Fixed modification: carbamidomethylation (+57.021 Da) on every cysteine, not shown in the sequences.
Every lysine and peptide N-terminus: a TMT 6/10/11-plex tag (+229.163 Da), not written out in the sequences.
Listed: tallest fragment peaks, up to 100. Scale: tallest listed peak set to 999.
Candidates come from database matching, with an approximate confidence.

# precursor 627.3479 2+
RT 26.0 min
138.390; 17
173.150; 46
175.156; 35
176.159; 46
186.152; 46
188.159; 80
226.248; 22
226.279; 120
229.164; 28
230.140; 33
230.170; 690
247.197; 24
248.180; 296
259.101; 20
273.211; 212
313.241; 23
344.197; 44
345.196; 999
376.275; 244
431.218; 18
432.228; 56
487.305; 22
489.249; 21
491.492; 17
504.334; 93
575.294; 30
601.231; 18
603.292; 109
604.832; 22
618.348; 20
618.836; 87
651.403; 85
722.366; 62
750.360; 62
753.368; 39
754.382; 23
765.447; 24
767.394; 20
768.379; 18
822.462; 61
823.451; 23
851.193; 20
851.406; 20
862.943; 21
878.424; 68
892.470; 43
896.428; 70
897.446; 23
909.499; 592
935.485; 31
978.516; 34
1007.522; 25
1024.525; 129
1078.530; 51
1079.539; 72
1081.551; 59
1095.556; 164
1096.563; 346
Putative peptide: N[Deamidated]SGNFQK
Confidence: near certain
Modifications: deamidation on N1; Monoisotopic mass: 1252.6817 Da; Cleavages seen: 6 of 6; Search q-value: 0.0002; Protein: ATP-dependent DNA helicase Q1 (RECQL, P46063); Species: Homo sapiens; Order not fixed by the main ion series: none
What each peak is: {"b(1)": 345.196, "whole tag": 230.170, "y(6)": 909.499, "y(1)": 376.275, "b(4)": 603.292, "y(2)": 504.334, "prec-NH3++": 618.836, "y(3)": 651.403, "b(6)": 878.424, "a(5)": 722.366, "b(5)": 750.360, "y(5)": 822.462, "b(2)": 432.228, "y(6)-NH3": 892.470, "a(4)": 575.294, "y(4)": 765.447, "y(2)-NH3": 487.305, "b(3)": 489.249}

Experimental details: The sample analysed here came from Homo sapiens. Sample conditions: strain: SaOS-2; material: osteosarcoma cells; tmt mix: MST4 overexpression and empty vector control, three replicates each. Proteolysis was carried out with trypsin. For these measurements the instrument was Orbitrap Fusion and fragmentation was done by HCD.